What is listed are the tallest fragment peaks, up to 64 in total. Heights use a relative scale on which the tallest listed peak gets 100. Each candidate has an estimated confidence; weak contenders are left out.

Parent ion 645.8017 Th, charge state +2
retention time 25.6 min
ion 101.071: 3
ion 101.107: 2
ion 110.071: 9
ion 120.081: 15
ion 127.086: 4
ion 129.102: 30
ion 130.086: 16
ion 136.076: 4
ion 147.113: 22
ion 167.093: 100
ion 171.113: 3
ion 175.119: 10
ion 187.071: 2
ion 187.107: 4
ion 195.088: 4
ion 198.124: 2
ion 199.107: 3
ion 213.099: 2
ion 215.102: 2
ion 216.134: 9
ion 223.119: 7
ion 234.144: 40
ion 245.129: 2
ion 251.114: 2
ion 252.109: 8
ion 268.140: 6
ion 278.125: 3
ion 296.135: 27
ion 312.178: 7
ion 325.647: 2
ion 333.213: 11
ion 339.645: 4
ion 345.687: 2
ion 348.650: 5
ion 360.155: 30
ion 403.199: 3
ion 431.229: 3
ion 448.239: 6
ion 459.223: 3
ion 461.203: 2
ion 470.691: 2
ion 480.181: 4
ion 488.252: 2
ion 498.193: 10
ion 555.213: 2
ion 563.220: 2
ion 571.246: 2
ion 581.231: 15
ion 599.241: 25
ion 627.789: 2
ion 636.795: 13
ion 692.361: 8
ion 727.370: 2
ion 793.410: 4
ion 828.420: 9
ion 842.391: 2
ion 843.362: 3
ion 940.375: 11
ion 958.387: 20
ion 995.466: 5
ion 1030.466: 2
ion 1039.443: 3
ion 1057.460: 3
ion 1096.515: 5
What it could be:
* (+57.02)-HTSDTPFDVSK [fair, 65%]
* H(+57.02)TSDTPFDVSK [speculative, 20%]
Same sequence; the site is what is uncertain.
Taxon: Escherichia coli
Peaks accounted for for the first candidate: imm. K at 101.107, imm. H at 110.071, imm. F at 120.081, y1-18 at 129.102, y1-17 at 130.086, y1 at 147.113, a1 at 167.093, TP-28 internal at 171.113, VS internal at 187.107, b1 at 195.088, TP internal at 199.107, DV internal at 215.102, y2-18 at 216.134, y2 at 234.144, PF internal at 245.129, a2 at 268.140, b2-18 at 278.125, b2 at 296.135, y3 at 333.213, b6-18^2 at 339.645, b6^2 at 348.650, PFD internal at 360.155, y4 at 448.239, PFDV internal at 459.223, DTPF internal at 461.203, b8-18^2 at 470.691, b4-18 at 480.181, b4 at 498.193, a5 at 571.246, b5-18 at 581.231, b5 at 599.241, p-18^2 at 636.795, y6 at 692.361, y7 at 793.410, b7 at 843.362, b8-18 at 940.375, b8 at 958.387, y9 at 995.466, b9-18 at 1039.443, b9 at 1057.460, y10 at 1096.515

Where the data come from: Organism of origin: Escherichia coli. Digestion of the proteins employed trypsin. Run on Q Exactive, fragmented with HCD.